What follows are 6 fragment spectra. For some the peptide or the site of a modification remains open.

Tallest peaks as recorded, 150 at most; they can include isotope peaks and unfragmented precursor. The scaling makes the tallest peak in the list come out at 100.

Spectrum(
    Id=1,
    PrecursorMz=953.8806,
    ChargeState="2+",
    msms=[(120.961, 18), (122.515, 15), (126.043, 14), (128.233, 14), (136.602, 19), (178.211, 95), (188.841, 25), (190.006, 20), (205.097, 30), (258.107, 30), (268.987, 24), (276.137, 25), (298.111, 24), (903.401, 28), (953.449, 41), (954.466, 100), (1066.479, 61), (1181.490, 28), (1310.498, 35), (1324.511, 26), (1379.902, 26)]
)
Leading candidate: FGAEQEDYC(+57.02)QEDLM(+15.99)R
Conf.: 60%
Competing matches: n/a
Peak identities: b2 205.097, b3 276.137, y7-CH4SO 903.401, y9-CH4SO 1181.490

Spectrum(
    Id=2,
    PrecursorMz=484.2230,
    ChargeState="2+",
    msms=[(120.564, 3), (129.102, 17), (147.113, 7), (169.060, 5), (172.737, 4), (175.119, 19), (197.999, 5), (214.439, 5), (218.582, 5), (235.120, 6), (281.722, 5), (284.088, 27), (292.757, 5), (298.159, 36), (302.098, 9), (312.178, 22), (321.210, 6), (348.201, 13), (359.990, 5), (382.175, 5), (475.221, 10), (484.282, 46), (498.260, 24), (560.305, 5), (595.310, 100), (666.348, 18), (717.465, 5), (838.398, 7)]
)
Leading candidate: EGDAPWHR
Conf.: 99%
Competing matches: n/a
Peak identities: b2-H2O 169.060, y1 175.119, b3-H2O 284.088, y4++ 298.159, b3 302.098, y2 312.178, precursor-H2O++ 475.221, y3 498.260, y4 595.310, y5 666.348, y7 838.398

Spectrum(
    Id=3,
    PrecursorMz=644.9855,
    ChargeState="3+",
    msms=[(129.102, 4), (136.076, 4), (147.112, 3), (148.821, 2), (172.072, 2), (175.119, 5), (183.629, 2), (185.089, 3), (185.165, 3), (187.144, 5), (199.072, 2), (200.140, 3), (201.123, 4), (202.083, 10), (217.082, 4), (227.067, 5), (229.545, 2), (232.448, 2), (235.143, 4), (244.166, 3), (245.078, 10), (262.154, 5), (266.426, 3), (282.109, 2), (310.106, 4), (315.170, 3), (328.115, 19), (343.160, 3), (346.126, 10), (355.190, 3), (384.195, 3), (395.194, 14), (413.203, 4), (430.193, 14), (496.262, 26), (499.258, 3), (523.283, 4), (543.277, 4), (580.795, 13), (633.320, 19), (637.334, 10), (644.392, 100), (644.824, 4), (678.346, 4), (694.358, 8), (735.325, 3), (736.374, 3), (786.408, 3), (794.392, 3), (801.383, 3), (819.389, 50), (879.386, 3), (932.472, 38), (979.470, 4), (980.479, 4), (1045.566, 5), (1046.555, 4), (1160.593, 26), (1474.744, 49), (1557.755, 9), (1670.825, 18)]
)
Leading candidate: EDTISNIDILGEHPHSR
Conf.: 99%
Competing matches: n/a
Peak identities: y1 175.119, int(IS) 201.123, int(SN) 202.083, a2 217.082, b2-H2O 227.067, b2 245.078, y2 262.154, int(ISN) 315.170, b3-H2O 328.115, int(NID) 343.160, b3 346.126, int(SNID) 430.193, y4 496.262, y9++ 523.283, y10++ 580.795, y5 633.320, y11++ 637.334, y12++ 694.358, y7-H2O 801.383, y7 819.389, y8 932.472, y9 1045.566, y10 1160.593, y13 1474.744

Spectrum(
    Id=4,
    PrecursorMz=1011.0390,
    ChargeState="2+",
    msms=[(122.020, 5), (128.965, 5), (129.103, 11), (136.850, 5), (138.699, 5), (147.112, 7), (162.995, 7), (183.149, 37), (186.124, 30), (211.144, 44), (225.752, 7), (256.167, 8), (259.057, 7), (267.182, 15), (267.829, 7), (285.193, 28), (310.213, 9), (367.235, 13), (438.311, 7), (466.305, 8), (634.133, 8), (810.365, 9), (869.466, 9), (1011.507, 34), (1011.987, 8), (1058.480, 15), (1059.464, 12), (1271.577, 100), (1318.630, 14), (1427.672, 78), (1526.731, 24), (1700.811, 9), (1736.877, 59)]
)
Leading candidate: GKVPIVGVGGVFTGQDAYEK
Conf.: 90%
Competing matches: n/a
Peak identities: y1-H2O 129.103, y1 147.112, int(PI-CO) 183.149, b2 186.124, int(PI) 211.144, int(VGV) 256.167, b3-H2O 267.182, b3 285.193, int(VPI) 310.213, int(PIVG) 367.235, y7 810.365, y9 1058.480, y12 1271.577, y14 1427.672, y15 1526.731, y17 1736.877

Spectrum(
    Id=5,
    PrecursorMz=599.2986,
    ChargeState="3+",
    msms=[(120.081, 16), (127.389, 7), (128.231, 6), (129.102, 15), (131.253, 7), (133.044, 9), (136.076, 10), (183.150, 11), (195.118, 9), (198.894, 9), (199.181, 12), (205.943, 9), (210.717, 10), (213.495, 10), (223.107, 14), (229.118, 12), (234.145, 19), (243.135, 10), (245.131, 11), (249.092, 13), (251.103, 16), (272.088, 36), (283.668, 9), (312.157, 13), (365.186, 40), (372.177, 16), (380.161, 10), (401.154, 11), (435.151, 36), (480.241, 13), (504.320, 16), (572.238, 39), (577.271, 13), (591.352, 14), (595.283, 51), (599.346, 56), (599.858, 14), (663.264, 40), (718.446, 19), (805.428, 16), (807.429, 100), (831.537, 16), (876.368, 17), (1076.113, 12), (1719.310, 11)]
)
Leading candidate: M(+15.99)TLADDVNLSELIMSK
Conf.: 90%
Competing matches: n/a
Peak identities: y1-H2O 129.102, y2 234.145, b2 249.092, y3 365.186, y5 591.352, b6 663.264, y7 807.429, b8 876.368

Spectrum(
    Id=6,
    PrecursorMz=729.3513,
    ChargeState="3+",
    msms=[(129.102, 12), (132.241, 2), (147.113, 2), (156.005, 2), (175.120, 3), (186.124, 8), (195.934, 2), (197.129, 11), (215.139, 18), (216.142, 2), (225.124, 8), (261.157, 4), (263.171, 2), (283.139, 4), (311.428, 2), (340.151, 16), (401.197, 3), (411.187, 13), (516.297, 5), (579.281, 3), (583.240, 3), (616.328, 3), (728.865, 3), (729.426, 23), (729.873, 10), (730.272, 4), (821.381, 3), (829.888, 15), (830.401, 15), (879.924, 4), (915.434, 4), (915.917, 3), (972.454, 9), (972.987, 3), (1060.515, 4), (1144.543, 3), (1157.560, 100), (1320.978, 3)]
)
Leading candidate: ELDAVNSDGKPTEAENPMLR
Conf.: 90%
Competing matches: n/a
Peak identities: y1 175.120, int(GK) 186.124, a2 215.139, a2 M+1 216.142, b2-H2O 225.124, b3-H2O 340.151, b4-H2O 411.187, y4 516.297, y10++ 579.281, y15-NH3++ 821.381, y15++ 829.888, y18++ 972.454, y9 1060.515, y10 1157.560

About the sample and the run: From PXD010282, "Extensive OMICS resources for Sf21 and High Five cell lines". The study covers Spodoptera frugiperda and Trichoplusia ni. The sample was digested using trypsin. Processing: isotope clusters collapsed and converted to charge 1; other peaks left as measured.